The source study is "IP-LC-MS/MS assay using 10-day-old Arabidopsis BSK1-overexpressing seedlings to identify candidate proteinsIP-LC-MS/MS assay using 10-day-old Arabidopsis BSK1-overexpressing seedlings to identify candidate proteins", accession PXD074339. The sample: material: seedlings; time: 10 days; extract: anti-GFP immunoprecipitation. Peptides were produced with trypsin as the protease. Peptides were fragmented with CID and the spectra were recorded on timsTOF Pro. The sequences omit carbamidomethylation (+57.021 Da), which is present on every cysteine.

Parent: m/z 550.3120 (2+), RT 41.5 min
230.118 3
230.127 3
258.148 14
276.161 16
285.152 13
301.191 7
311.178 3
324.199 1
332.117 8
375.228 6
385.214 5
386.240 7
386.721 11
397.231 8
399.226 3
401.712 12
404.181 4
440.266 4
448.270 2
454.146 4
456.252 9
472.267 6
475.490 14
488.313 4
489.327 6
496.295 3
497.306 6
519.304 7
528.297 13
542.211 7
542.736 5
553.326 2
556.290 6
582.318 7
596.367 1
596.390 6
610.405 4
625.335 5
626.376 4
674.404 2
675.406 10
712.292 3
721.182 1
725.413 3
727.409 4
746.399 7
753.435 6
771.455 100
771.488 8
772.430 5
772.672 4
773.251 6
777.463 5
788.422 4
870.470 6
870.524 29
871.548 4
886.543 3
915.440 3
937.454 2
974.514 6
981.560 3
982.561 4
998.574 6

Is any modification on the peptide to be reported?
Modifications to report: none.

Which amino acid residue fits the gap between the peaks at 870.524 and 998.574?
The distance between the peaks is 128.050, which fits the residue mass of glutamine (Q), 128.059.

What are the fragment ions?
y2 (276.161), y3 (375.228), y4 (488.313), y5 (674.404), y6 (771.455), y7 (870.524), y8 (998.574), b2 (230.118), b6 (725.413), y2-H2O (258.148), y6-H2O (753.435), y8-NH3 (981.560), b3-H2O (311.178), a3 (301.191), internal-PWL (397.231)

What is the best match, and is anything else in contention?
1) TQVPWLVEK - 0.99

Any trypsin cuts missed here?
Missed cleavages: none.

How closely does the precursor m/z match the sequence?
+1.9 ppm, based on a calculated m/z of 550.3109.